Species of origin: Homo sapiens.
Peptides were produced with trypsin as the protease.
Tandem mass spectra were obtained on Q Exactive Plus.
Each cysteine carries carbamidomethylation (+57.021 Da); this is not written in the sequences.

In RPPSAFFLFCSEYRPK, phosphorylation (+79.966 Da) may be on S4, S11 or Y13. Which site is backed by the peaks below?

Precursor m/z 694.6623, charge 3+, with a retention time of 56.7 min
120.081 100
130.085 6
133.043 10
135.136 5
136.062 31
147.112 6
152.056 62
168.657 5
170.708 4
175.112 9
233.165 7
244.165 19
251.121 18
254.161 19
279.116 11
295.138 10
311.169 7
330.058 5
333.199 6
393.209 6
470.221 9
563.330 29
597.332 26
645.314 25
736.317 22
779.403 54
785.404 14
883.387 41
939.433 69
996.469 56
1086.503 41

y(6) at 779.403, y(7) at 939.433 and b(8) at 996.469 will fit S4 but will not fit S11. ion(s): y(6) at 779.403, y(7) at 939.433 and b(8) at 996.469 | fits: S4 | does not fit: Y13. Modification site S4, peptide RPPS[Phospho]AFFLFCSEYRPK.

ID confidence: secure
Marked peaks: immonium F 120.081 | y(7) 939.433 | b(8) 996.469 | y(6) 779.403 | y(8) 1086.503 | b(7) 883.387 | y(4) 563.330 | b(6) 736.317 | b(2) 254.161 | y(2) 244.165 | b(7)-H3PO4 785.404 | immonium C(cam) 133.043 | y(7)(2+) 470.221 | b(3)-H2O 333.199 | y(1) 147.112 | b(7)-H3PO4(2+) 393.209 | y(1)-NH3 130.085